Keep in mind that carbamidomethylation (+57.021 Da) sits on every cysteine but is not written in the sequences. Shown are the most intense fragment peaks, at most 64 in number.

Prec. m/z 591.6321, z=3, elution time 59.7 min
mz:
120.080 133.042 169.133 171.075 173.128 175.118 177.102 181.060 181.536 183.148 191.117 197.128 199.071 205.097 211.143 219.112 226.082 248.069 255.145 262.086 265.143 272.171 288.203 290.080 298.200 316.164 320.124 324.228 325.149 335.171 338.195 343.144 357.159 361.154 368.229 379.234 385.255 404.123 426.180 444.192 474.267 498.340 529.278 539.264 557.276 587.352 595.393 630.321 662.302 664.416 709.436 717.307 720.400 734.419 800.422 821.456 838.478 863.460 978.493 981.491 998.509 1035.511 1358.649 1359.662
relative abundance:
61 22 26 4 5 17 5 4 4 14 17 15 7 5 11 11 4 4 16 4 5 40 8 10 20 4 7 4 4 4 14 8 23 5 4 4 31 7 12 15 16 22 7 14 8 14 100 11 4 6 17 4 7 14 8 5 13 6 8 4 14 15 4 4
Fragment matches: 595.393 y5, 120.080 Imm-F, 272.171 y2, 385.255 y3, 169.133 internal-PV-CO, 357.159 internal-PVC, 498.340 y4, 133.042 Imm-C(cam), 298.200 y5(2+), 191.117 a2, 709.436 y6, 175.118 y1, 255.145 y2-NH3, 197.128 internal-PV, 444.192 internal-PVCS, 183.148 internal-PI-CO, 998.509 y8, 838.478 y7, 211.143 internal-PI, 219.112 b2, 290.080 internal-CE, 557.276 internal-PVCSI, 343.144 internal-CSI-H2O, 404.123 internal-CEN, 361.154 internal-CSI, 821.456 y7-NH3, 717.307 internal-PVCSIC, 1359.662 y11 isotope, 248.069 internal-CS, 368.229 y3-NH3, 262.086 internal-CE-CO, 316.164 b3, 1358.649 y11, 662.302 b6, 324.228 internal-PII
Assignment: FAPVCSICENPIIPR
Estimated probability: 99%
Not ruled out: none
Calculated mass: 1771.8749 Da | Error: -0.3 ppm | Backbone bonds with an ion: 12 of 14 | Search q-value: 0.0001 | Protein's organism: Mus musculus | Observed mass: 1771.874 Da

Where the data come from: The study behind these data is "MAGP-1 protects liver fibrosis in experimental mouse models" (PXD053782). Species: Mus musculus. Sample conditions: material: liver extracellular matrix scaffold; genotype: wild type (Mfap2+/+ littermate); treatment: carbon tetrachloride (CCl4) injection; time: 8 weeks of CCl4; extract: decellularized insoluble matrix, in-solution digest. The proteins were cleaved with trypsin. Measured on LTQ Orbitrap Elite (HCD).